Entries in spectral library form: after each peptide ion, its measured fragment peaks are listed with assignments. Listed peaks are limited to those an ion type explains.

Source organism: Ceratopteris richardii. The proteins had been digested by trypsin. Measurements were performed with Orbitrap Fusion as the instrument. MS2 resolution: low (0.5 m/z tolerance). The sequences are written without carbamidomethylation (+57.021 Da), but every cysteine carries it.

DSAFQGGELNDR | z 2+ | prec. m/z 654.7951
274.1 229 b3
518.2 386 y9^2
645.6 630 precursor-H2O^2
703.4 117 y6
760.4 999 y7
888.5 476 y8
1001.4 109 b10-H2O
P(correct): 0.99

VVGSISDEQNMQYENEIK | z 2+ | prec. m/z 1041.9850
632.4 477 y5
658.2 175 b7
769.1 279 b8-H2O
795.3 252 y6
871.1 225 y14^2
923.3 450 y7
1142.2 275 b11-H2O
1160.2 329 b11
1168.4 349 y9
1296.3 295 y10
1425.1 664 y11
1451.3 303 b13
1540.3 528 y12
1627.4 999 y13
1628.3 386 y13 13C
P(correct): 0.99

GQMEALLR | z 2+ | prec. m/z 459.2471
169.1 161 b2-NH3
186.1 347 b2
288.3 90 y2
317.1 105 b3
401.4 107 y3
446.0 93 b4
450.4 999 precursor-H2O^2
472.3 123 y4
517.2 107 b5
601.4 341 y5
602.4 117 y5 13C
630.3 101 b6
732.4 898 y6
733.3 350 y6 13C
P(correct): 0.99